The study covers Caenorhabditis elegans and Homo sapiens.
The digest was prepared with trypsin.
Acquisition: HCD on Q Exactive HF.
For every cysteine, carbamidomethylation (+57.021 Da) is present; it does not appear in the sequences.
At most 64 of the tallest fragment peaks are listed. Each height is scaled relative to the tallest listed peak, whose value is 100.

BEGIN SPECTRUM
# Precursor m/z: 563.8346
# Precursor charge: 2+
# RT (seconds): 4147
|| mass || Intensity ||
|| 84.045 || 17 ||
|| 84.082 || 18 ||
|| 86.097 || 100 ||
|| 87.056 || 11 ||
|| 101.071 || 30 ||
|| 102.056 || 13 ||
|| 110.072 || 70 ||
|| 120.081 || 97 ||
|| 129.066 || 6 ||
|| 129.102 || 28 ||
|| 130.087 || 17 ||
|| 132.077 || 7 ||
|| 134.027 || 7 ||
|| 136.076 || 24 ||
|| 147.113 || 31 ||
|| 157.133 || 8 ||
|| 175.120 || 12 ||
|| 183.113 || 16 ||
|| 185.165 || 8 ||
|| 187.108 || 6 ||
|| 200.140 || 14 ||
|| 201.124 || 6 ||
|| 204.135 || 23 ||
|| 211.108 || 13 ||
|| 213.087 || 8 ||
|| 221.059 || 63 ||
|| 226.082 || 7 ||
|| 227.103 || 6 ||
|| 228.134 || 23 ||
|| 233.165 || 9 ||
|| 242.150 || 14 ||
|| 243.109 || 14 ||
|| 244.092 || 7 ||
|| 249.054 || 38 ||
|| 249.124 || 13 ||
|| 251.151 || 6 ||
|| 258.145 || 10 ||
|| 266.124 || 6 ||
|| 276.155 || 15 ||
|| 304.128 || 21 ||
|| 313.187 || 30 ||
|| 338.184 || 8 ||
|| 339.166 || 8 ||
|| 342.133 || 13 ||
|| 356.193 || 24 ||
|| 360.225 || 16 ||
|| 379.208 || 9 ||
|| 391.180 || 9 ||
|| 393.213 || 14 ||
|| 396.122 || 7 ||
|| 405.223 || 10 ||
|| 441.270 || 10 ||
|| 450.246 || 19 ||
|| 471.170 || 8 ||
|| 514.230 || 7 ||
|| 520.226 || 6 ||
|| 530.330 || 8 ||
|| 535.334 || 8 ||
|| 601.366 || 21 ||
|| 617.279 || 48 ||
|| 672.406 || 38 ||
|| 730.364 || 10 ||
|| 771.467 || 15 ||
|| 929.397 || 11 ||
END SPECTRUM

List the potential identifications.
LNQVAAGLGVGK
Conf.: 99%
Alternative assignments: -

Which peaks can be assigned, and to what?
86.10 is imm(L/I), 672.41 is y8, 147.11 is y1, 313.19 is internal AAGL, 101.07 is imm(Q), 129.10 is y1-H2O, 356.19 is b3, 228.13 is b2, 204.14 is y2, 601.37 is y7, 84.08 is imm(K-NH3), 130.09 is y1-NH3, 84.05 is imm(Q-NH3), 360.23 is y4, 771.47 is y9, 242.15 is internal VAA, 200.14 is a2, 211.11 is b2-NH3, 87.06 is imm(N), 339.17 is b3-NH3, 530.33 is y6, 338.18 is b3-H2O, 187.11 is y2-NH3

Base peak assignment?
The m/z 86.097 peak is imm(L/I), meaning the immonium ion of leucine or isoleucine.

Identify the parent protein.
Nucleoporin Nup54 alpha-helical domain-containing protein (npp-1, Q9U3B9, Caenorhabditis elegans), residues 279 to 290.

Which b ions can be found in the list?
b2 and b3.